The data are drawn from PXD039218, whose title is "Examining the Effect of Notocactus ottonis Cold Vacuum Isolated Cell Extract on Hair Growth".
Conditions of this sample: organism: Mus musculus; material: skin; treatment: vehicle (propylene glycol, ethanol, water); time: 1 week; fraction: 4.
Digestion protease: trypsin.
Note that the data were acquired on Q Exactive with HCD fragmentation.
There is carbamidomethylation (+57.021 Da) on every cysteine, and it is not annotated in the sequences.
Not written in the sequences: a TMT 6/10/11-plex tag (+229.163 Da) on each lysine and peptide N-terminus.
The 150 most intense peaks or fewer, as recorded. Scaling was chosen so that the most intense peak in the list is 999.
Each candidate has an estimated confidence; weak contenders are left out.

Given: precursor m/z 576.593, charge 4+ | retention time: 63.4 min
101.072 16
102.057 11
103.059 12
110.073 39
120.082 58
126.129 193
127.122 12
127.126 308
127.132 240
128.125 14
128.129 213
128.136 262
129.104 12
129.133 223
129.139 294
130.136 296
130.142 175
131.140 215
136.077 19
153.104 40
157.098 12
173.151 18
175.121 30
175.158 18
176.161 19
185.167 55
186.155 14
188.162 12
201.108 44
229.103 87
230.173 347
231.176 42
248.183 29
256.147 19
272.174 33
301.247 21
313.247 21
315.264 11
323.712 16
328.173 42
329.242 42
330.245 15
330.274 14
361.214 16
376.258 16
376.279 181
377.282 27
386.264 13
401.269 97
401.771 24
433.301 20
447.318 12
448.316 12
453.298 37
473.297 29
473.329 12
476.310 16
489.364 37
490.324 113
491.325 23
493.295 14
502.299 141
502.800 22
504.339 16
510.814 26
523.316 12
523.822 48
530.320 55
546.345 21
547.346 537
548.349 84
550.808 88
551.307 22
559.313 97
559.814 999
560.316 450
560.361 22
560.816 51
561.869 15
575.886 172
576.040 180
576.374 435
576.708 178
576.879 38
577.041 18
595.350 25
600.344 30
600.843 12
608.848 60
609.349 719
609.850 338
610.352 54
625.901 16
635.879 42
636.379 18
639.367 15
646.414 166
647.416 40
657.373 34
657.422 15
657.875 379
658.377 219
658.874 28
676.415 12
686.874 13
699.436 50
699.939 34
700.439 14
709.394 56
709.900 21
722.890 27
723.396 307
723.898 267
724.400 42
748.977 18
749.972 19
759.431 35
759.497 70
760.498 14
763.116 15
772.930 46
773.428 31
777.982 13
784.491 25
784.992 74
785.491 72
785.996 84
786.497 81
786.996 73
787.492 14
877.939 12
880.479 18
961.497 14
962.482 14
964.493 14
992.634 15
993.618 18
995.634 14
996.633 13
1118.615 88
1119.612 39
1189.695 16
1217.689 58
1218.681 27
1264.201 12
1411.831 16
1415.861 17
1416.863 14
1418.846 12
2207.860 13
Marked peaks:
- tag reporter, 126.129
- tag reporter, 127.122
- tag reporter, 127.126
- tag reporter, 127.132
- tag reporter, 128.125
- tag reporter, 128.129
- tag reporter, 128.136
- internal VG-CO, 129.104
- tag reporter, 129.133
- tag reporter, 129.139
- tag reporter, 130.136
- tag reporter, 130.142
- tag reporter, 131.140
- internal VG, 157.098
- internal PM-CO, 201.108
- internal PM, 229.103
- intact tag, 230.173
- intact tag+i, 231.176
- a1, 301.247
- y4(2+), 323.712
- internal VPM, 328.173
- b1, 329.242
- b1+i, 330.245
- y1, 376.279
- y1+i, 377.282
- b3(2+), 401.269
- b3(2+)+i, 401.771
- y2-NH3, 473.297
- y2, 490.324
- y2+i, 491.325
- b5-H2O(2+), 493.295
- b5(2+), 502.299
- b5(2+)+i, 502.800
- y3-NH3, 530.320
- y3, 547.346
- y3+i, 548.349
- b6-H2O(2+), 550.808
- b6-H2O(2+)+i, 551.307
- b6(2+), 559.814
- b6(2+)+i, 560.316
- b6(2+)+2i, 560.816
- b7-H2O(2+), 600.344
- b7-H2O(2+)+i, 600.843
- b7(2+), 609.349
- b7(2+)+i, 609.850
- b7(2+)+2i, 610.352
- y4, 646.414
- y4+i, 647.416
- b8(2+), 657.875
- b8(2+)+i, 658.377
- b8(2+)+2i, 658.874
- b9(2+), 723.396
- b9(2+)+i, 723.898
- b9(2+)+2i, 724.400
- y5, 759.497
- y5+i, 760.498
- b10(2+), 772.930
- b10(2+)+i, 773.428
- b6, 1118.615
- b6+i, 1119.612
- a7, 1189.695
- b7, 1217.689
Rank 1: VKDSDDVPMVLVGNK, probability 0.99
Mods: only the fixed ones
Matched intensity: 74%
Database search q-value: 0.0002
Order not shown by the fragments: K2-D3, S4-D5